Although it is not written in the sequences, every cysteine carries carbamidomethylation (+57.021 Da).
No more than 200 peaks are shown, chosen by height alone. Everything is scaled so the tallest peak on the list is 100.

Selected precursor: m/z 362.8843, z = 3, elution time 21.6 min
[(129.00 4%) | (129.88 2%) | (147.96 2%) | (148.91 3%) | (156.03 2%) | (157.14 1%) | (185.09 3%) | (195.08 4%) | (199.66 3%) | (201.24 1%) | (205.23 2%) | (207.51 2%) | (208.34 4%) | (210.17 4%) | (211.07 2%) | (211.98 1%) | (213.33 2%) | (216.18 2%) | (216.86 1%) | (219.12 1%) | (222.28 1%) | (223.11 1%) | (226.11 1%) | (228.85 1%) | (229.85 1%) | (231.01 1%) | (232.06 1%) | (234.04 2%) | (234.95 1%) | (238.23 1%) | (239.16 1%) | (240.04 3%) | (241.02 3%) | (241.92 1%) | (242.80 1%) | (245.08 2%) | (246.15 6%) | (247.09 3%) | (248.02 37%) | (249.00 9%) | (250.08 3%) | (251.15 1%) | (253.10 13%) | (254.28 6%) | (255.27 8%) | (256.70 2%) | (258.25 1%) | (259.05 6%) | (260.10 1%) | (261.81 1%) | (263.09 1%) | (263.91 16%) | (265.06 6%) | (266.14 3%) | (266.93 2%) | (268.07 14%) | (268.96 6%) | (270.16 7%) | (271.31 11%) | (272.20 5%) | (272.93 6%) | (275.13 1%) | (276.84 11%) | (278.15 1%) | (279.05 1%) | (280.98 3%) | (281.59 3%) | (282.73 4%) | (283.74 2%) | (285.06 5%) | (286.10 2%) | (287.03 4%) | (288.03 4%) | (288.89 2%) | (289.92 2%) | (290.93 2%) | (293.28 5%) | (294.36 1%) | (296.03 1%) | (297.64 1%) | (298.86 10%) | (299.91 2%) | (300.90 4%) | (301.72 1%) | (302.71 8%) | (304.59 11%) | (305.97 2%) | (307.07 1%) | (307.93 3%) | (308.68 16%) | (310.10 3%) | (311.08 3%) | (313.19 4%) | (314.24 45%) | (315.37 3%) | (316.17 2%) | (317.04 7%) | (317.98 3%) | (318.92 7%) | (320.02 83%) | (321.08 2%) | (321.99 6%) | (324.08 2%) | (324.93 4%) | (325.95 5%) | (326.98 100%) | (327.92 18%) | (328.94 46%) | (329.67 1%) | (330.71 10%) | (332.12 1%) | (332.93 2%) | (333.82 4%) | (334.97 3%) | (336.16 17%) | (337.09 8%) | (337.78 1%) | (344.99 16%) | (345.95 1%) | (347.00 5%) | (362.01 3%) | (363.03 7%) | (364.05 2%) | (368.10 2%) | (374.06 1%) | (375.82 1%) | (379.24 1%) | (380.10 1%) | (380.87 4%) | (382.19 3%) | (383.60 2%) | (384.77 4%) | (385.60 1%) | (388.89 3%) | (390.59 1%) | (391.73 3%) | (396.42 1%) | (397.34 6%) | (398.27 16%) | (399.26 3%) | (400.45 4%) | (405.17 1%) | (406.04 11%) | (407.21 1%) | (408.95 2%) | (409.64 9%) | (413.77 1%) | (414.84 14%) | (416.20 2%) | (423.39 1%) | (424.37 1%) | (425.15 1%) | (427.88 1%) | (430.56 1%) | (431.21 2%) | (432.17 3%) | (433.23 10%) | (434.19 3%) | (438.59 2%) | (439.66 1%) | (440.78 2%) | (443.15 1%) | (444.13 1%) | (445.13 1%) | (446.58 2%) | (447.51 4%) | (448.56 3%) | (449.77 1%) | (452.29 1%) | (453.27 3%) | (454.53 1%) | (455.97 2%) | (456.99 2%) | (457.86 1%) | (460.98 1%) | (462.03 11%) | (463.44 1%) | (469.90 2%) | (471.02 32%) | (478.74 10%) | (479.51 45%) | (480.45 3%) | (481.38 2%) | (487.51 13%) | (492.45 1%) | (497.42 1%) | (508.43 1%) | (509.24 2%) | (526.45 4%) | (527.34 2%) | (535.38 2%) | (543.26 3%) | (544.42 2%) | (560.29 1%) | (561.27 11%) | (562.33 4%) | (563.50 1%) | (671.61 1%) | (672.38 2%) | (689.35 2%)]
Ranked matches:
- IRKQKREE [firm]
Mods: none
Elemental formula: C45H83N17O14
Explained intensity: 16%
Neutral mass: 1085.631 Da
Residues the ladder does not order: none
Fragment assignments: 314.24 -> b_7+++, 263.91 -> b_4++, 398.27 -> b_3, 487.51 -> y_7++, 253.10 -> b_2-NH3, 561.27 -> y_4, 406.04 -> b_6++, 276.84 -> y_2, 433.23 -> y_3, 409.64 -> y_6++, 270.16 -> b_2, 562.33 -> y_4 isotope, 434.19 -> y_3 isotope, 399.26 -> b_3 isotope, 147.96 -> y_1

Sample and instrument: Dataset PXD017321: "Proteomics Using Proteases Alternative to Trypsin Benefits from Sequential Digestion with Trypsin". Sample origin: Schizosaccharomyces pombe OY26. Experimental condition: strain: oy26; material: whole cell lysate; extract: in-gel digest with GluC. The sample was digested using Glu-C. Fragmentation by CID; spectra measured on LTQ Orbitrap Elite. Fragments were measured at unit resolution, so match them within 0.5 m/z.